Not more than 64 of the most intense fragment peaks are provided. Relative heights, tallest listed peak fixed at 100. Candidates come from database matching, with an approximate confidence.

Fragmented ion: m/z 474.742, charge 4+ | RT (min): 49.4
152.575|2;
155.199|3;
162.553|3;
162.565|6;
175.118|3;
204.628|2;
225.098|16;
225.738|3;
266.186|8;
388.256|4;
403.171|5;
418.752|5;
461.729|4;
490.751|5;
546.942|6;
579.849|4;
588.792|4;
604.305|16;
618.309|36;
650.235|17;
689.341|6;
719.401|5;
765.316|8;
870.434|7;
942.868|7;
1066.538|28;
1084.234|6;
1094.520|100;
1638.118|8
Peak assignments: y3 388.256, y5 618.309, y6 689.341, b2 225.098, b9 1094.520, b10^2 604.305
Best match: SHIEIERDNLADDLQK, 90%
Modified residues: none; Calculated monoisotopic mass: 1894.9385 Da; Bond coverage: 5 of 15; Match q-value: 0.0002; Measured neutral mass: 1894.939 Da

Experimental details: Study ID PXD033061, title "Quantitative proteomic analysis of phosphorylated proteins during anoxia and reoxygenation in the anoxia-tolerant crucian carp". Taxonomy: Carassius carassius. The sample: material: brain; extract: phosphopeptides (TiO2 enrichment). Digestion: trypsin. Spectra from Q Exactive.